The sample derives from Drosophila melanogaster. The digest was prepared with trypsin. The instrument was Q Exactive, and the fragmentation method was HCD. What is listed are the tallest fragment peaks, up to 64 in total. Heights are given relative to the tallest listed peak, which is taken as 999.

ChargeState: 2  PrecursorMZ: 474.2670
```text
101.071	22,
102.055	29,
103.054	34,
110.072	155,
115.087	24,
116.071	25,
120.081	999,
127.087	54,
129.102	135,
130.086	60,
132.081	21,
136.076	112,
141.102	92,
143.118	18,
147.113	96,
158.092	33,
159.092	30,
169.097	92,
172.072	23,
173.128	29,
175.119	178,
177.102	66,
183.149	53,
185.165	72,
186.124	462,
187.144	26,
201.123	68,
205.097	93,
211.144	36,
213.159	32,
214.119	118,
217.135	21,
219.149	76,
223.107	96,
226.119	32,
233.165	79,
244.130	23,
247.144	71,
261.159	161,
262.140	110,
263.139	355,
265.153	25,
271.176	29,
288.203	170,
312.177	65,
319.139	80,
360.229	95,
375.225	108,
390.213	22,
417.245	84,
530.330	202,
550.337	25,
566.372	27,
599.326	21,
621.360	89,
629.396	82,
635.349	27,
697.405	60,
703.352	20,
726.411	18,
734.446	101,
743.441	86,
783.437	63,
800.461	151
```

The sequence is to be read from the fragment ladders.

Given a precursor m/z of 474.2670 and a charge of 2+, the neutral mass equals 946.519 Da.

y series, reading in from the C-terminus, initial value water plus a proton (19.018):
y1 175.119: +156.101 = R
y2 288.203: +113.084 = L/I
y3 417.245: +129.042 = E
y4 530.330: +113.085 = L/I
y5 629.396: +99.066 = V
y6 743.441: +114.045 = N
y7 800.461: +57.020 = G
What remains between the final y ion and the whole peptide (MH+)? 147.07 = F

Series: b; read from: N-terminus; start: a proton (1.007):
b2 205.097: +204.090 = a gap that may be F + G (this step gives no order)
b3 319.139: +114.042 = N

For the matched peptide, FGNVLELR, the calculated mass is 946.524 Da. The steps do not tell L from I, so the letters chosen there are not shown by the ladders.

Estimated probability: 0.99
Peaks accounted for: 120.081 is immonium F, 530.330 is y4+, 175.119 is y1+, 288.203 is y2+, 800.461 is y7+, 205.097 is b2+, 743.441 is y6+, 417.245 is y3+, 629.396 is y5+, 319.139 is b3+, 177.102 is a2+, 783.437 is y7-NH3+, 158.092 is y1-NH3+, 271.176 is y2-NH3+, 102.055 is immonium E, 726.411 is y6-NH3+